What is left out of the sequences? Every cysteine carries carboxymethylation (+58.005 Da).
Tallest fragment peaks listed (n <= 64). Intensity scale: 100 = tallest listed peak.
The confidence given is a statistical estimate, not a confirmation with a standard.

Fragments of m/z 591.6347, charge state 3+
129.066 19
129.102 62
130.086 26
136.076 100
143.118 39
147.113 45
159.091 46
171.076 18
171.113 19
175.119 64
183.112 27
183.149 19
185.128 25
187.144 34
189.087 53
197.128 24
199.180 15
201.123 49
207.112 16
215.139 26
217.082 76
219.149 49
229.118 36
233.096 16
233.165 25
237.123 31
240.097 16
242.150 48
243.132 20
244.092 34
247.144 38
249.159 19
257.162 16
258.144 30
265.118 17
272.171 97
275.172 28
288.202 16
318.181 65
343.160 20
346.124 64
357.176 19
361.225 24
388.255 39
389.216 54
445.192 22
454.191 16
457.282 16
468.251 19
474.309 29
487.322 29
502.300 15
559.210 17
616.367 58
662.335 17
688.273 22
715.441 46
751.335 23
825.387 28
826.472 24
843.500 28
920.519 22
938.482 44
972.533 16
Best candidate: SEEVGADLEQVEVLQK
Confidence: high, 99%
Other candidates: none
Modified residues: none; Elemental formula: C75H125N19O30; Calculated monoisotopic mass: 1771.8840 Da; Error: -1.0 ppm; Backbone bonds with an ion: 12 of 15; Protein match: Spectrin alpha chain, non-erythrocytic 1 (SPTAN1, F7AZ46); Residues: 1116-1131; Species: Callithrix jacchus; Measured neutral mass: 1771.882 Da; Termini: one end was not made by the enzyme
Ion assignments: {"y1": 147.113, "y2": 275.172, "y3": 388.255, "y4": 487.322, "y5": 616.367, "y6": 715.441, "y7": 843.500, "y8": 972.533, "b2": 217.082, "b3": 346.124, "b4": 445.192, "b7": 688.273, "y1-H2O": 129.102, "y1-NH3": 130.086, "y2-H2O": 257.162, "y2-NH3": 258.144, "y7-NH3": 826.472, "a2": 189.087, "GAD internal": 244.092, "VGAD internal": 343.160, "EQV internal": 357.176}

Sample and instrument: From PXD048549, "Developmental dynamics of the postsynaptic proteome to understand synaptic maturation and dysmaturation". Species listed for the study: Callithrix jacchus and Mus musculus. Sample conditions: health: normal; time: adult; extract: postsynaptic density fraction. Proteolysis was carried out with trypsin. The measurements used Q Exactive HF-X as the mass spectrometer and HCD for fragmentation.